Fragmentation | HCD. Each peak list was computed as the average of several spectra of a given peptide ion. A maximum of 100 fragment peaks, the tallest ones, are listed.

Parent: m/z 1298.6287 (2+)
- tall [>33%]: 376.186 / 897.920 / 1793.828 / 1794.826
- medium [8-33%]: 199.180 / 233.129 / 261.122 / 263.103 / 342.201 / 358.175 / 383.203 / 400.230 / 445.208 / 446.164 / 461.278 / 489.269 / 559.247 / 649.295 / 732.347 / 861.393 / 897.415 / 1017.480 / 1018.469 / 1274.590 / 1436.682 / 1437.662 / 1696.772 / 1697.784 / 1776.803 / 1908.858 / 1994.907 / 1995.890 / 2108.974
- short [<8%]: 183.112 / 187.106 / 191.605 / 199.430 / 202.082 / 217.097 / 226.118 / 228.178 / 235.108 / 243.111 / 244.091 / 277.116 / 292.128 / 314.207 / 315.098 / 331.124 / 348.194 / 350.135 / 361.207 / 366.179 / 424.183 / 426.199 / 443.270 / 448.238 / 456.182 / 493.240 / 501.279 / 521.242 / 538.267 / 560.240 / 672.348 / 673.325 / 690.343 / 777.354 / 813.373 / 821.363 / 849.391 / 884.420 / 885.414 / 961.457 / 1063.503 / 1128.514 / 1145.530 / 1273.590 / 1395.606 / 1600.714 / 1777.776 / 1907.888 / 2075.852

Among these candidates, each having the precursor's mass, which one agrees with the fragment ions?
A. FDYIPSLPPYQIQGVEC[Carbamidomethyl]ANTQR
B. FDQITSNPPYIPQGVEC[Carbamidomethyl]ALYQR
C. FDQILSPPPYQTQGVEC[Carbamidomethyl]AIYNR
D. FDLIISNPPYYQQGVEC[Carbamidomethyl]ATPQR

Pick D, FDLIISNPPYYQQGVEC[Carbamidomethyl]ATPQR. Looking at matched b and y ions, we get 1 for A, 1 for B, 1 for C and 15 for D.

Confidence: 99%
Peak annotations: b3 376.186, y15 1793.828, b2 263.103, y3 400.230, y15^2+ 897.415, b4 489.269, y6 732.347, y9 1017.480, GVEC[Carbamidomethyl] internal 446.164, y9 iso1 1018.469, y14 1696.772, y7 861.393, y3-NH3 383.203, b3-H2O 358.175, a4 461.278, PPYYQ internal 649.295, y11 iso1 1274.590, DLI internal 342.201, y15-NH3 1776.803, y17 1994.907, y4 501.279, y10 1145.530, y11 1273.590, PPYY internal 521.242, y10-NH3 1128.514, a3 348.194, y16 1907.888, PPYYQQ internal 777.354, PYY internal 424.183, a2 235.108, IIS internal 314.207